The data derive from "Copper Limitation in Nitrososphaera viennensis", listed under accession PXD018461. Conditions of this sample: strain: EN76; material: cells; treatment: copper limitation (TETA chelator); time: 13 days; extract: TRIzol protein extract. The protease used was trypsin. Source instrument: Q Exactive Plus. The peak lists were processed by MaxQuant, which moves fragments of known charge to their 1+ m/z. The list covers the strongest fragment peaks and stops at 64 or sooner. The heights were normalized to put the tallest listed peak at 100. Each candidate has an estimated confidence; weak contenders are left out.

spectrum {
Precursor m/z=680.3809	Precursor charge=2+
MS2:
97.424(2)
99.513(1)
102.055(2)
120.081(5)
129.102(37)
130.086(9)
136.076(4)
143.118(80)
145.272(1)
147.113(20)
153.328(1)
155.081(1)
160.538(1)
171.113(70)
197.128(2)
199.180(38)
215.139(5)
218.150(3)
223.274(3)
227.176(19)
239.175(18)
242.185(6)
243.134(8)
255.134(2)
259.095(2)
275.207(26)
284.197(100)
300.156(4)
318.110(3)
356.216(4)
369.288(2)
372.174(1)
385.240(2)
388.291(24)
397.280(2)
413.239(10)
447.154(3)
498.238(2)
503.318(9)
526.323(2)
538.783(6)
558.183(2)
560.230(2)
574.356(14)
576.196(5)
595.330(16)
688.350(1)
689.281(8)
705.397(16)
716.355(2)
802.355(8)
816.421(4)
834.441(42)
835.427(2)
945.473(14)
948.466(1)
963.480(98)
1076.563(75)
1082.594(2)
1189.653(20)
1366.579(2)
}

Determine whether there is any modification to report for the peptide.
No, nothing to report.

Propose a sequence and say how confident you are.
GILLEEMADIKK
How sure: 99%
Alternative assignments: nothing close

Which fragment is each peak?
- 102.06: imm(E)
- 129.10: y1-H2O+
- 130.09: y1-NH3+
- 143.12: a2+
- 147.11: y1+
- 171.11: b2+
- 199.18: int(IL-CO)
- 215.14: int(LE-CO)
- 227.18: int(IL)
- 242.19: int(IK)
- 243.13: int(LE)
- 259.10: int(EE)
- 275.21: y2+
- 284.20: b3+
- 300.16: int(ADI)
- 318.11: int(MAD)
- 356.22: int(LLE)
- 369.29: a4+
- 372.17: int(LEE)
- 388.29: y3+
- 397.28: b4+
- 447.15: int(EMAD)
- 503.32: y4+
- 526.32: b5+
- 538.78: y9++
- 574.36: y5+
- 595.33: y10++
- 705.40: y6+
- 816.42: y7-H2O+
- 834.44: y7+
- 945.47: y8-H2O+
- 963.48: y8+
- 1076.56: y9+
- 1189.65: y10+

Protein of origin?
Succinyl-CoA ligase (ADP-forming) beta subunit (sucC, A0A060HDX2), residues 92 to 103.

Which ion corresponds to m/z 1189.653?
m/z: 1189.653 | Ion: y10+ | Description: the last 10 residues (LLEEMADIKK), charge 1+